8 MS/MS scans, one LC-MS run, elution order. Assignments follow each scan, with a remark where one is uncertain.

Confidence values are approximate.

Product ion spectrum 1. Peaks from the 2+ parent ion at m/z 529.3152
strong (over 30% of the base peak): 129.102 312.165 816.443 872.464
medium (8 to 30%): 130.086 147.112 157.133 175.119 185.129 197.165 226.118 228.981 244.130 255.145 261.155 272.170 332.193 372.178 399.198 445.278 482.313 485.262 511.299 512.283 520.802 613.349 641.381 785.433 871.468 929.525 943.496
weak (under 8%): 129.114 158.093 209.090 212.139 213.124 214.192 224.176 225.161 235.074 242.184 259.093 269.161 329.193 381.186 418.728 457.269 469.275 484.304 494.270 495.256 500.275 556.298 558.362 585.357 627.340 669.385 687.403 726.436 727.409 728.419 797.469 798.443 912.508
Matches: {"KIEEILANK": "70%"}
Measured neutral mass: 1056.616 Da
Matched peaks:
y1 147.11
y2 261.16
y3 332.19
y4 445.28
y5 558.36
y6 687.40
y7 816.44
y8 929.53
b2 242.18
b4 500.28
b5 613.35
b6 726.44
b7 797.47
y1-H2O 129.10
y1-NH3 130.09
y2-NH3 244.13
y6-H2O 669.39
y7-H2O 798.44
y8-NH3 912.51
b2-H2O 224.18
b2-NH3 225.16
a2 214.19
a5 585.36
prec-NH3 2+ 520.80
int(IEE) 372.18
int(IEEI) 485.26

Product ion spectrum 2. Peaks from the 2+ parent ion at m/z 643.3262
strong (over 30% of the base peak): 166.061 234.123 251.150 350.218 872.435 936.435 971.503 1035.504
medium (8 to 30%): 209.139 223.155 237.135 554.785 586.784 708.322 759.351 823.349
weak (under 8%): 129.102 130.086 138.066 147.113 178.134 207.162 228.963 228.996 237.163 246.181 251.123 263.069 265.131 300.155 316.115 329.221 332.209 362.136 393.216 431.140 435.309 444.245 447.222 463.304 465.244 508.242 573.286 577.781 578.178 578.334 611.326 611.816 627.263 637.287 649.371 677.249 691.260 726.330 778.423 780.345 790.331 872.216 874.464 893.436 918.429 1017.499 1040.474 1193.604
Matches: no confident match
Measured neutral mass: 1284.638 Da

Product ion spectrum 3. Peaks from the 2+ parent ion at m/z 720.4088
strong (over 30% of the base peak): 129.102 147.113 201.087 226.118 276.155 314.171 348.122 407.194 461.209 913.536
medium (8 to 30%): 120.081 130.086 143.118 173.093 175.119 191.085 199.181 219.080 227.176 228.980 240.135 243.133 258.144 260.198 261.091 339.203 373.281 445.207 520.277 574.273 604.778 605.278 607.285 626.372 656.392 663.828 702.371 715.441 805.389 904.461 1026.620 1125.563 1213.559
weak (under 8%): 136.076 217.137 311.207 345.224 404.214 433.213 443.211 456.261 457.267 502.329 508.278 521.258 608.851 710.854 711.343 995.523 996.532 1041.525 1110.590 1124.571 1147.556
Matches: {"STPQIPTPEISK[Methyl]K": "30%", "STPQIPTPE[Methyl]ISKK": "10%"}
The doubt is over which residue is modified.
Measured neutral mass: 1438.803 Da
Matched peaks, taking the likeliest candidate:
y1 147.11
y6 715.44
y8 913.54
y8 2+ 457.27
y9 1026.62
y11 2+ 626.37
y1-H2O 129.10
y1-NH3 130.09
a3 258.14
int(PQI) 339.20

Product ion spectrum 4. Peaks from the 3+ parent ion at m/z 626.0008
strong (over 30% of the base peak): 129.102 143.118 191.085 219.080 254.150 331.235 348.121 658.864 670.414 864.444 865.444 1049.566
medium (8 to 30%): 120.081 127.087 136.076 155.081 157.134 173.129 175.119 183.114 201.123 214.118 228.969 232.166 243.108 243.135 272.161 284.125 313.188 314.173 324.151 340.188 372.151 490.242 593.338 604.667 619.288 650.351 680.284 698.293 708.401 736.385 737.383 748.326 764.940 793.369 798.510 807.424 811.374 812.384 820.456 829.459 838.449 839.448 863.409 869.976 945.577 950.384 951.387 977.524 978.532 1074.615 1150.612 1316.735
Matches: {"M[Oxidation]AELVNQEFKPLEVK[Methyl]A": "85%"}
Calculated mass: 1874.9812 Da | Precursor mass error: -0.3 ppm | Measured neutral mass: 1874.981 Da
Matched peaks:
y2 232.17
y3 331.24
y6 670.41
y7 798.51
y8 945.58
y9 1074.62
y11 1316.74
y11 2+ 658.86
y12 2+ 708.40
y13 2+ 764.94
y14 2+ 829.46
b2 219.08
b3 348.12
y10-NH3 2+ 593.34
y11-NH3 2+ 650.35
y14-H2O 2+ 820.46
b2-CH4SO 155.08
b3-CH4SO 284.13
a2 191.09
prec-CH4SO 3+ 604.67
int(AEL) 314.17
int(PLE) 340.19
int(NQE) 372.15
immonium F 120.08

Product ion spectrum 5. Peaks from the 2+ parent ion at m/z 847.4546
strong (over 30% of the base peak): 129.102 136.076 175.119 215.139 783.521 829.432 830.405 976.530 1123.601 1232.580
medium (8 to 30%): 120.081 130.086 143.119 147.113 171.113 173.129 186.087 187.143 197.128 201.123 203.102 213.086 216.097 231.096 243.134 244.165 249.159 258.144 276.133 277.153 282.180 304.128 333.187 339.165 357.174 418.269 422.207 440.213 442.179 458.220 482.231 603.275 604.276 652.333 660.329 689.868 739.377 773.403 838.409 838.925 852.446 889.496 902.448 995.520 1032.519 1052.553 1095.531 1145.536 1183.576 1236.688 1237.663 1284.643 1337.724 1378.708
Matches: {"ELNTLFSTLQEEK[Methyl]K": "65%", "ELNTLFSTLQEE[Methyl]KK": "20%"}
The doubt is over which residue is modified.
Measured neutral mass: 1692.895 Da
Matched peaks, taking the likeliest candidate:
y1 147.11
y3 418.27
y7 889.50
y8 976.53
y9 1123.60
y10 1236.69
y11 1337.72
b2 243.13
b3 357.17
b4 458.22
y1-H2O 129.10
y1-NH3 130.09
b3-H2O 339.17
b4-H2O 440.21
a2 215.14
prec-NH3 2+ 838.93
immonium F 120.08

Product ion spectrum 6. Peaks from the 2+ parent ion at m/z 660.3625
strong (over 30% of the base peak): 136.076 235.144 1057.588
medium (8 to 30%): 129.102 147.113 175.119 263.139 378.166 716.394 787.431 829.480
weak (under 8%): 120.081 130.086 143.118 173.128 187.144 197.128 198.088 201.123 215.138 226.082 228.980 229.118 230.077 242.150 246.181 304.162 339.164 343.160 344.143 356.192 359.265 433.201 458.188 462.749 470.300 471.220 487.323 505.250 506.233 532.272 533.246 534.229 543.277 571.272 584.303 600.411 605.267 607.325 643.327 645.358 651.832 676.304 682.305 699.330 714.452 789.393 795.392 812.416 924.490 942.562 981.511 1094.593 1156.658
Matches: {"YVDLDNIQIVK": "99%"}
Calculated mass: 1318.7133 Da | Precursor mass error: -2.1 ppm | Measured neutral mass: 1318.710 Da | Termini: one end was not made by the enzyme
Matched peaks:
y1 147.11
y2 246.18
y3 359.27
y4 487.32
y5 600.41
y6 714.45
y7 829.48
y8 942.56
y9 1057.59
y10 1156.66
b2 263.14
b3 378.17
y1-H2O 129.10
y1-NH3 130.09
y4-NH3 470.30
a2 235.14
int(DL-CO) 201.12
int(DL) 229.12
int(DN) 230.08
int(IQ) 242.15
int(LDN) 343.16
int(DLD) 344.14
int(NIQ) 356.19
int(DLDN) 458.19
int(DNIQ) 471.22
immonium Y 136.08

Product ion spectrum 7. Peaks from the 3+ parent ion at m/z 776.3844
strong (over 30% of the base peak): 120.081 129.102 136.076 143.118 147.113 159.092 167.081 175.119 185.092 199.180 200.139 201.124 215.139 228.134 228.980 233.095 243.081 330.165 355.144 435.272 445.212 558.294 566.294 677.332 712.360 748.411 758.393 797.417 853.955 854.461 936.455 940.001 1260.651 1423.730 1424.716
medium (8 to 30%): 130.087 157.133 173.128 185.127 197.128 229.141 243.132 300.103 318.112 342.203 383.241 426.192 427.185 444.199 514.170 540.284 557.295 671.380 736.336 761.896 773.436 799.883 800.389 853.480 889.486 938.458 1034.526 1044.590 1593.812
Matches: {"EMGMTAIAVYSEADK[Methyl]YAVHVK": "50%", "EMGMTAIAVYSEAD[Methyl]KYAVHVK": "30%"}
The doubt is over which residue is modified.
Measured neutral mass: 2326.131 Da
Matched peaks, taking the likeliest candidate:
y1 147.11
y3 383.24
y9 1044.59
y11 1260.65
y12 1423.73
y12 2+ 712.36
y13 2+ 761.90
y14 1593.81
y14 2+ 797.42
y15 2+ 853.96
y16 2+ 889.49
y17 2+ 940.00
b3 318.11
y1-H2O 129.10
y1-NH3 130.09
b2-H2O 243.08
b3-H2O 300.10
a2 233.10
immonium Y 136.08
y15 2+ isotope 854.46

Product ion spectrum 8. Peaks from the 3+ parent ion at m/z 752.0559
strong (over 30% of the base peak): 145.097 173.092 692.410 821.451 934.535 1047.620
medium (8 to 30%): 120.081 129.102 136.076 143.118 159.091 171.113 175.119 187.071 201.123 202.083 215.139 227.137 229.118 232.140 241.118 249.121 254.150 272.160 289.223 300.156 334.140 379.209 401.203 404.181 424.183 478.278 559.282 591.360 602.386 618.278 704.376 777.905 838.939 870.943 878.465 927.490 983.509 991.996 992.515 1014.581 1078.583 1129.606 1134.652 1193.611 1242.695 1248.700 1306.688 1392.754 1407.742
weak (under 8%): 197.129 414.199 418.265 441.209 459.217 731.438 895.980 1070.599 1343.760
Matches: {"TAVELGEFTLDTLM[Oxidation]EALEKK": "90%"}
Calculated mass: 2253.1450 Da | Precursor mass error: +0.4 ppm | Measured neutral mass: 2253.146 Da | Termini: one end was not made by the enzyme
Matched peaks:
y9 1078.58
y10 1193.61
y11 1306.69
y12 1407.74
y12 2+ 704.38
y13 2+ 777.91
y15 2+ 870.94
y16 2+ 927.49
y17 2+ 992.00
b2 173.09
b3 272.16
b4 401.20
y1-H2O 129.10
y9-CH4SO 1014.58
y10-CH4SO 1129.61
y11-CH4SO 1242.70
y15-CH4SO 2+ 838.94
b3-H2O 254.15
a2 145.10
int(AVE) 300.16
int(GEF) 334.14
immonium F 120.08

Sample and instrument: The sample: organism: Metallosphaera javensis; material: whole cells; treatment: none (host monoculture). Protease: trypsin. MS instrument: Orbitrap Exploris 480 | fragmentation: HCD.